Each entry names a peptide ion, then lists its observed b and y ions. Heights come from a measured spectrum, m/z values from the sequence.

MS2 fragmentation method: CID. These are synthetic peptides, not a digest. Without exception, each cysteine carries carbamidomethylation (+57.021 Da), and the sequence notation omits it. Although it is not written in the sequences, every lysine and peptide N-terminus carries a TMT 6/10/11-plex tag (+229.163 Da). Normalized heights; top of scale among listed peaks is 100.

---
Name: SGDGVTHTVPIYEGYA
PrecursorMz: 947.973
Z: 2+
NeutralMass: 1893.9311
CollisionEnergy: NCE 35
mz: [374.224, 489.251, 492.751, 542.285, 546.272, 590.812, 602.246, 645.341, 647.354, 715.330, 728.885, 746.388, 761.365, 793.407, 812.383, 821.917, 883.447, 903.449, 911.451, 984.495, 1012.499, 1083.563, 1149.557, 1250.605, 1293.700, 1406.695, 1456.763]
relInt: [4, 13, 4, 10, 2, 3, 6, 7, 8, 5, 10, 8, 2, 17, 61, 22, 11, 22, 6, 18, 1, 100, 3, 2, 10, 6, 1]
annotation: ["b(2)", "b(3)", "b(8)^2", "b(9)^2", "b(4)", "b(10)^2", "y(5)", "b(5)", "b(11)^2", "y(6)", "b(12)^2", "b(6)", "y(14)^2", "b(13)^2", "y(7)", "b(14)^2", "b(7)", "b(15)^2", "y(8)", "b(8)", "y(9)", "b(9)", "y(10)", "y(11)", "b(11)", "y(13)", "b(12)"]

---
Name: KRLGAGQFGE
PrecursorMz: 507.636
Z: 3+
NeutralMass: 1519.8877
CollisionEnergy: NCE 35
mz: [148.060, 205.082, 352.150, 372.268, 428.810, 457.321, 480.209, 492.840, 521.350, 585.380, 587.428, 608.267, 658.914, 665.289, 687.424]
relInt: [2, 13, 7, 2, 7, 9, 4, 32, 7, 100, 3, 2, 61, 5, 64]
annotation: ["y(1)", "y(2)", "y(3)", "b(2)^2", "b(3)^2", "b(4)^2", "y(4)", "b(5)^2", "b(6)^2", "b(7)^2", "b(1)", "y(6)", "b(8)^2", "y(7)", "b(9)^2"]

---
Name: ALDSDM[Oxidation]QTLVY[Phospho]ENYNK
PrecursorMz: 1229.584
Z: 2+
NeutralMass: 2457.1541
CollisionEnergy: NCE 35
mz: [376.276, 414.291, 490.319, 529.318, 616.350, 653.382, 676.328, 726.852, 731.377, 767.425, 864.399, 878.413, 896.468, 1006.471, 1022.942, 1079.484, 1107.519, 1139.497, 1220.603, 1238.566, 1319.671, 1351.650, 1452.697, 1562.701, 1691.744, 1727.791, 1805.787, 1842.818, 1929.850, 1968.850]
relInt: [9, 8, 10, 88, 7, 17, 2, 1, 100, 28, 1, 15, 24, 16, 2, 5, 19, 80, 10, 20, 41, 25, 20, 13, 10, 37, 5, 4, 32, 5]
annotation: ["y(1)", "b(2)", "y(2)", "b(3)", "b(4)", "y(3)", "y(8)^2", "y(9)^2", "b(5)", "y(4)", "y(11)^2", "b(6)", "y(5)", "b(7)", "y(14)^2", "y(15)^2", "b(8)", "y(6)", "b(9)", "y(7)", "b(10)", "y(8)", "y(9)", "b(11)", "b(12)", "y(11)", "b(13)", "y(12)", "y(13)", "b(14)"]

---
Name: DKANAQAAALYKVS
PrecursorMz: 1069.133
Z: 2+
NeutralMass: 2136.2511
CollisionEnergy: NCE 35
mz: [345.197, 562.376, 579.338, 614.856, 650.375, 702.455, 706.917, 725.440, 773.492, 788.448, 838.524, 887.535, 897.038, 909.561, 958.572, 967.077, 980.598, 1016.612, 1051.635, 1086.631, 1157.668, 1179.693, 1228.705, 1250.731, 1299.742, 1364.774, 1412.826, 1435.811, 1575.890, 1793.068]
relInt: [3, 9, 2, 5, 9, 7, 5, 13, 6, 3, 9, 12, 80, 10, 14, 86, 9, 100, 22, 10, 11, 5, 13, 6, 15, 6, 14, 5, 10, 3]
annotation: ["b(1)", "y(3)", "b(7)^2", "b(8)^2", "b(9)^2", "b(2)", "b(10)^2", "y(4)", "b(3)", "b(11)^2", "y(5)", "b(4)", "y(13)^2", "y(6)", "b(5)", "b(12)^2", "y(7)", "b(13)^2", "y(8)", "b(6)", "b(7)", "y(9)", "b(8)", "y(10)", "b(9)", "y(11)", "b(10)", "y(12)", "b(11)", "y(13)"]

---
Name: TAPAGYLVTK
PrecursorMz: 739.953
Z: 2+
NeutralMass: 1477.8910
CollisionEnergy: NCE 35
mz: [331.218, 376.276, 402.255, 455.284, 477.323, 499.308, 539.329, 570.345, 574.847, 576.392, 627.366, 689.476, 790.430, 852.539, 903.514, 909.561, 980.598, 1002.582, 1077.651, 1103.630, 1148.688]
relInt: [23, 15, 38, 1, 33, 2, 1, 8, 4, 24, 9, 21, 18, 9, 21, 18, 7, 22, 100, 8, 23]
annotation: ["b(1)", "y(1)", "b(2)", "y(6)^2", "y(2)", "b(3)", "y(8)^2", "b(4)", "y(9)^2", "y(3)", "b(5)", "y(4)", "b(6)", "y(5)", "b(7)", "y(6)", "y(7)", "b(8)", "y(8)", "b(9)", "y(9)"]